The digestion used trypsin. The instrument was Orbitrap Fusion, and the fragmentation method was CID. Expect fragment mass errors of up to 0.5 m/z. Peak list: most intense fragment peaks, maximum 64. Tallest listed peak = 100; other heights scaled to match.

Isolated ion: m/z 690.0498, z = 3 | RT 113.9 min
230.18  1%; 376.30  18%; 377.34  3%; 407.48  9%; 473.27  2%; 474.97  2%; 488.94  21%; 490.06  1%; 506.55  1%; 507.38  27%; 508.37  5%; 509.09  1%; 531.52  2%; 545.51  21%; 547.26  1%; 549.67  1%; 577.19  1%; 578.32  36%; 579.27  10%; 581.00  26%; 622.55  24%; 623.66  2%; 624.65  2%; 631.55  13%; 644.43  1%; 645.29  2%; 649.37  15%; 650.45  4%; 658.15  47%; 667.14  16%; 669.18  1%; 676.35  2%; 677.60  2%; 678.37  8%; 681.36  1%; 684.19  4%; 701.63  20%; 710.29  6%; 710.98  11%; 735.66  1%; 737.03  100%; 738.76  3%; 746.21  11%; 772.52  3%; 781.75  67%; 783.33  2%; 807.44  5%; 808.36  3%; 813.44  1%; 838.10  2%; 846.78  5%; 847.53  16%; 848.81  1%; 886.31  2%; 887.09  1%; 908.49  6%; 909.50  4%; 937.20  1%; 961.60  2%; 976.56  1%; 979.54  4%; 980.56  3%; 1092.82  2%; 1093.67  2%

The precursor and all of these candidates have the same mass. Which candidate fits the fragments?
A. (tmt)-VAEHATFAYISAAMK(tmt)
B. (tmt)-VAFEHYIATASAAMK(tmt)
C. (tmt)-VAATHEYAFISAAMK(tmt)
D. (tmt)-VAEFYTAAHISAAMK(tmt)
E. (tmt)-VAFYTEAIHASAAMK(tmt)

Answer: B
Count of matched b and y ions: 13 for A, 23 for B, 10 for C, 10 for D and 12 for E.

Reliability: 99%
Peak labels: {"737.03": "b12-H2O++", "781.75": "b13++", "658.15": "b10-H2O++", "578.32": "y3", "507.38": "y2", "581.00": "b8++", "622.55": "b9-H2O++", "545.51": "b7++", "488.94": "b6++", "701.63": "b11-H2O++", "376.30": "y1", "667.14": "b10++", "649.37": "y4", "631.55": "b9++", "746.21": "b12++", "579.27": "y3 isotope", "407.48": "b5++", "710.29": "b11++", "908.49": "y7", "508.37": "y2 isotope", "807.44": "y6", "846.78": "b14++", "979.54": "y8", "650.45": "y4 isotope", "909.50": "y7 isotope", "684.19": "precursor-H2O+++", "980.56": "y8 isotope", "808.36": "y6 isotope", "772.52": "b13-H2O++", "377.34": "y1 isotope", "676.35": "b4"}